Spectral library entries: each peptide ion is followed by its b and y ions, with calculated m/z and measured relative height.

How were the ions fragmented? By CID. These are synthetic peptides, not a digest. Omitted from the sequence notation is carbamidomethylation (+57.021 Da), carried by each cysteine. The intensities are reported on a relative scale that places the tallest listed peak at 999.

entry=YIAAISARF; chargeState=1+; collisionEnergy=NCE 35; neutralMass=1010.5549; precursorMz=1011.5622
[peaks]
322.187 : 30 "y2+"
348.192 : 180 "b3+"
393.224 : 80 "y3+"
419.229 : 400 "b4+"
480.257 : 80 "y4+"
532.313 : 180 "b5+"
593.341 : 70 "y5+"
619.345 : 60 "b6+"
664.378 : 70 "y6+"
690.382 : 60 "b7+"
735.415 : 100 "y7+"
846.483 : 999 "b8+"
848.499 : 40 "y8+"

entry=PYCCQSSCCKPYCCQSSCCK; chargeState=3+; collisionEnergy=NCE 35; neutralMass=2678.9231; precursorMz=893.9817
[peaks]
261.123 : 20 "b2+"
307.143 : 20 "y2+"
321.123 : 20 "y5++"
421.154 : 100 "b3+"
467.174 : 30 "y3+"
554.206 : 40 "y4+"
581.185 : 50 "b4+"
641.238 : 80 "y5+"
666.235 : 20 "b10++"
675.241 : 160 "y10++"
709.243 : 120 "b5+"
714.762 : 20 "b11++"
739.288 : 90 "y11++"
769.297 : 40 "y6+"
796.275 : 70 "b6+"
819.304 : 80 "y12++"
876.309 : 150 "b13++"
883.307 : 30 "b7+"
899.319 : 20 "y13++"
929.327 : 100 "y7+"
942.835 : 200 "y14++"
956.324 : 20 "b14++"
986.351 : 380 "y15++"
1020.353 : 30 "b15++"
1043.338 : 60 "b8+"
1050.380 : 120 "y16++"
1063.869 : 10 "b16++"
1089.358 : 120 "y8+"
1107.385 : 10 "b17++"
1130.396 : 420 "y17++"
1187.401 : 20 "b18++"
1203.369 : 60 "b9+"
1210.411 : 999 "y18++"
1252.421 : 50 "y9+"
1291.943 : 220 "y19++"
1331.464 : 90 "b10+"
1349.474 : 420 "y10+"
1477.569 : 10 "y11+"
1591.580 : 10 "b12+"

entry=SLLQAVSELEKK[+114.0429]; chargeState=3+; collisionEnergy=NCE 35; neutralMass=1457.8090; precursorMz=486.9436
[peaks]
201.123 : 200 "b2+"
261.156 : 30 "y1+"
314.207 : 80 "b3+"
316.192 : 30 "y4++"
380.714 : 20 "y5++"
389.251 : 30 "y2+"
424.230 : 110 "y6++"
442.266 : 50 "b4+"
473.764 : 110 "y7++"
509.282 : 190 "y8++"
513.303 : 50 "b5+"
518.293 : 90 "y3+"
573.312 : 300 "y9++"
612.372 : 90 "b6+"
629.854 : 999 "y10++"
686.396 : 10 "y11++"
699.404 : 10 "b7+"
760.420 : 20 "y5+"
828.446 : 20 "b8+"
847.452 : 60 "y6+"
1017.557 : 10 "y8+"

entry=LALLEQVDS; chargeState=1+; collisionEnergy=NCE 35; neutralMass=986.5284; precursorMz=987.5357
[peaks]
298.213 : 10 "b3+"
411.297 : 20 "b4+"
448.204 : 40 "y4+"
540.339 : 80 "b5+"
577.246 : 40 "y5+"
668.398 : 280 "b6+"
690.330 : 50 "y6+"
767.466 : 999 "b7+"
803.415 : 90 "y7+"
882.493 : 639 "b8+"

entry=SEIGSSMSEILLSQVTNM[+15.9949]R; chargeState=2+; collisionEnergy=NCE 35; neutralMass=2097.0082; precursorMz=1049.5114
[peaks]
322.154 : 20 "y2+"
330.166 : 20 "b3+"
436.197 : 140 "y3+"
474.219 : 30 "b5+"
537.245 : 250 "y4+"
539.290 : 20 "y9++"
561.251 : 30 "b6+"
595.832 : 20 "y10++"
636.313 : 260 "y5+"
660.353 : 30 "y11++"
692.292 : 40 "b7+"
703.869 : 40 "y12++"
764.372 : 270 "y6+"
769.389 : 40 "y13++"
779.324 : 50 "b8+"
812.905 : 20 "y14++"
851.404 : 999 "y7+"
856.421 : 30 "y15++"
884.932 : 60 "y16++"
908.367 : 60 "b9+"
941.474 : 120 "y17++"
964.488 : 490 "y8+"
1005.995 : 60 "y18++"
1021.451 : 260 "b10+"
1077.572 : 370 "y9+"
1134.535 : 200 "b11+"
1190.656 : 180 "y10+"
1247.619 : 260 "b12+"
1319.699 : 110 "y11+"
1334.651 : 100 "b13+"
1406.731 : 170 "y12+"
1462.709 : 70 "b14+"
1537.771 : 20 "y13+"
1561.778 : 140 "b15+"
1624.803 : 30 "y14+"
1662.825 : 120 "b16+"
1711.835 : 20 "y15+"
1776.868 : 30 "b17+"
1923.904 : 40 "b18+"

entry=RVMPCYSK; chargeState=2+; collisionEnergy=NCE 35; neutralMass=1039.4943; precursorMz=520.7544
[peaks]
147.113 : 20 "y1+"
234.145 : 350 "y2+"
256.177 : 50 "b2+"
322.654 : 40 "b5++"
387.217 : 849 "b3+"
393.170 : 20 "y6++"
397.208 : 280 "y3+"
404.186 : 10 "b6++"
447.702 : 130 "b7++"
484.270 : 90 "b4+"
557.239 : 70 "y4+"
644.301 : 839 "b5+"
654.292 : 689 "y5+"
785.332 : 110 "y6+"
807.364 : 999 "b6+"
884.400 : 110 "y7+"
894.396 : 809 "b7+"

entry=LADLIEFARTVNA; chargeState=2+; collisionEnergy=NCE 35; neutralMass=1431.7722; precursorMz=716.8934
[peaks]
204.098 : 60 "y2+"
300.155 : 90 "b3+"
303.166 : 30 "y3+"
404.214 : 60 "y4+"
413.239 : 130 "b4+"
515.290 : 60 "b9++"
526.324 : 230 "b5+"
560.315 : 380 "y5+"
565.814 : 240 "b10++"
567.319 : 20 "y10++"
615.348 : 400 "b11++"
624.833 : 30 "y11++"
631.352 : 300 "y6+"
655.366 : 190 "b6+"
660.351 : 40 "y12++"
672.370 : 350 "b12++"
778.421 : 300 "y7+"
802.435 : 140 "b7+"
873.472 : 300 "b8+"
907.463 : 579 "y8+"
1020.547 : 160 "y9+"
1029.573 : 330 "b9+"
1130.620 : 220 "b10+"
1133.631 : 30 "y10+"
1229.689 : 999 "b11+"
1248.658 : 20 "y11+"

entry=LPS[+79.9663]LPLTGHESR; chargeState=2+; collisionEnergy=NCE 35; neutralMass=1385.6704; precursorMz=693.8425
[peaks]
211.144 : 30 "b2+"
262.151 : 150 "y2+"
378.142 : 50 "b3+"
391.194 : 50 "y3+"
400.206 : 20 "y7++"
448.733 : 350 "y8++"
491.227 : 30 "b4+"
505.275 : 390 "y9++"
528.253 : 50 "y4+"
563.271 : 110 "b10++"
585.274 : 190 "y5+"
588.774 : 999 "y10++"
606.787 : 10 "b11++"
637.300 : 150 "y11++"
686.322 : 90 "y6+"
701.363 : 10 "b6+"
799.406 : 90 "y7+"
802.411 : 10 "b7+"
859.432 : 10 "b8+"
896.458 : 799 "y8+"
996.491 : 20 "b9+"
1009.543 : 230 "y9+"
1125.534 : 50 "b10+"
1176.541 : 30 "y10+"